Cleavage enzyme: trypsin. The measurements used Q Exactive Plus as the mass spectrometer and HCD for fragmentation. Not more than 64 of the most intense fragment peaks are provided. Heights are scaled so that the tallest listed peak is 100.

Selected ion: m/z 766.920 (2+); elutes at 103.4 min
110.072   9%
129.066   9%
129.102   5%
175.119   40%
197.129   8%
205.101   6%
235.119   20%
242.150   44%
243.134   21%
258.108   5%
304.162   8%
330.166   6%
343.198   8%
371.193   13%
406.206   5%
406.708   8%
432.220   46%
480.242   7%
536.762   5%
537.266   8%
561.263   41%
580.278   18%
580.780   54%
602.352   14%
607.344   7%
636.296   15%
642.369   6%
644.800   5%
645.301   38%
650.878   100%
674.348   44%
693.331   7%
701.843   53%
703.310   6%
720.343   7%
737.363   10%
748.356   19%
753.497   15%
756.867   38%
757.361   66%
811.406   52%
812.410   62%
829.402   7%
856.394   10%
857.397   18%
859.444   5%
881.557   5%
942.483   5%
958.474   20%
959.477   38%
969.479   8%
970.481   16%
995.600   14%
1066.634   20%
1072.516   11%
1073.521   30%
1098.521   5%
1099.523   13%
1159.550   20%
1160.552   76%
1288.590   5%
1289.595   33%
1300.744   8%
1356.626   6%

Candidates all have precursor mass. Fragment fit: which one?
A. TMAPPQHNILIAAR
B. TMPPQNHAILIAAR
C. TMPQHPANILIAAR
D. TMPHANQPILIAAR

TMPHANQPILIAAR, listed as D. Matched fragment ions of the b and y series: 3 for A, 4 for B, 4 for C and 8 for D.

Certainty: near certain
Ion assignments:
y12(2+): 650.878
y1: 175.119
y10: 1066.634
y7: 753.497
y11(2+): 602.352
y9: 995.600
imm. H: 110.072
y12: 1300.744
a2: 205.101
y12-NH3(2+): 642.369
y8: 881.557
Likely interfering peptide: GALESNFHLEGAER, charge 2, m/z 765.37; its peaks: b2 129.066, b3 242.150, y2 304.162, b4 371.193, y4 432.220, y5 561.263, y6 674.348, y7 811.406, b8 856.394, y8 958.474, b9 969.479, y9 1072.516, b10 1098.521, y10 1159.550, y11 1288.590